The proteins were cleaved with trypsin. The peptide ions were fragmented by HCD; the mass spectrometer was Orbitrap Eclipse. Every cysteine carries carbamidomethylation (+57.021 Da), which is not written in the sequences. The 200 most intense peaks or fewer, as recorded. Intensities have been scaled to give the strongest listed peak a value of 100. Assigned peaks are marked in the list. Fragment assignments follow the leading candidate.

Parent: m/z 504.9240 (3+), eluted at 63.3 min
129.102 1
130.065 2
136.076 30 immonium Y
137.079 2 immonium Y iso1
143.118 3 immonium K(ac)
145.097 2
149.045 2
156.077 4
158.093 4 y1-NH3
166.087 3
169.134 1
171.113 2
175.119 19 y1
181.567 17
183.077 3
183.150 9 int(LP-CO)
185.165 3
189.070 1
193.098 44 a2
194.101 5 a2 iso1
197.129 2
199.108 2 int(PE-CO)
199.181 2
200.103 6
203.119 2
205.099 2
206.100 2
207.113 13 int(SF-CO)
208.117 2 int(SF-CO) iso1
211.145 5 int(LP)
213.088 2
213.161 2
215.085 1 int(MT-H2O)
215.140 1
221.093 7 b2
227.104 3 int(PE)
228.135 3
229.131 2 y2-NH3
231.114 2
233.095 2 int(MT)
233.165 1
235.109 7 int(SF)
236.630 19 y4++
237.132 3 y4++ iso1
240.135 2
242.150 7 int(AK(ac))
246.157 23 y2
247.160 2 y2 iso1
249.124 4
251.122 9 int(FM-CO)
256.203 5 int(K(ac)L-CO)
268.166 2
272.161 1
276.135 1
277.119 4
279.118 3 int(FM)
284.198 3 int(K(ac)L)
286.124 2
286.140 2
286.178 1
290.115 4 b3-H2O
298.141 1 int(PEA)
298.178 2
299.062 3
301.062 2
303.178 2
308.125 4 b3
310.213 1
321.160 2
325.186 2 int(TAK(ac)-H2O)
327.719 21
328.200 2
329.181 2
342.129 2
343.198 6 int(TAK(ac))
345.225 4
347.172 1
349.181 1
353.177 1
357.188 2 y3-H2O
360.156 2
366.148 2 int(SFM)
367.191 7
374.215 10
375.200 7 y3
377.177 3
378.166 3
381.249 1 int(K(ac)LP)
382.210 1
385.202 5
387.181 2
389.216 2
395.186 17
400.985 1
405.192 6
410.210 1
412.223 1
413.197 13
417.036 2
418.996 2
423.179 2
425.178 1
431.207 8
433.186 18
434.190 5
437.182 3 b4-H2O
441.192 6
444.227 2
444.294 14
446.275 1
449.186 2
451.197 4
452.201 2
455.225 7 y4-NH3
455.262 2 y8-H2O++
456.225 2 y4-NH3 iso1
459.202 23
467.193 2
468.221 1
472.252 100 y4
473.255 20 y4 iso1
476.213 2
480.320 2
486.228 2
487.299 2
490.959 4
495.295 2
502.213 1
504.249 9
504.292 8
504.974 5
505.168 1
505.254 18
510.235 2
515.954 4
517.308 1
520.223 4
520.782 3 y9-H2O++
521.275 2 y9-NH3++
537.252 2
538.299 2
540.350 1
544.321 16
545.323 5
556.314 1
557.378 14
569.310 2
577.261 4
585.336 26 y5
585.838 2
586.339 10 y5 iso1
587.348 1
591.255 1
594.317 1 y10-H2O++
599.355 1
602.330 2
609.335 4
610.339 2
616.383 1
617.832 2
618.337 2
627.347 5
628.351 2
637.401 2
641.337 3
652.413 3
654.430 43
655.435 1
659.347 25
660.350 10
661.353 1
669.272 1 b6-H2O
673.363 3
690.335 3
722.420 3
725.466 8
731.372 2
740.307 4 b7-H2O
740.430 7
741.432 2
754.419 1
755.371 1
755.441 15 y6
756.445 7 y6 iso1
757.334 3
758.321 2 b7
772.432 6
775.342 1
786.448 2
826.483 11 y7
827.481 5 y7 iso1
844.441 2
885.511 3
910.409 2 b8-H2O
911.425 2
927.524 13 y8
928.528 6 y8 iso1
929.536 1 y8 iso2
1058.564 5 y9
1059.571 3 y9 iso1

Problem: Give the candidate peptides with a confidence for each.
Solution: GYSFMTAK(ac)LPEAR
Assignment confidence: confident, 99%
Alternatives: none

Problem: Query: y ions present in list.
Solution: y1, y2, y3, y4, y5, y6, y7, y8 and y9.

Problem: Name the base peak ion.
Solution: The m/z 472.252 peak is y4, meaning the last 4 residues (PEAR), charge 1+.

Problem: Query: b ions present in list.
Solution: b2, b3 and b7.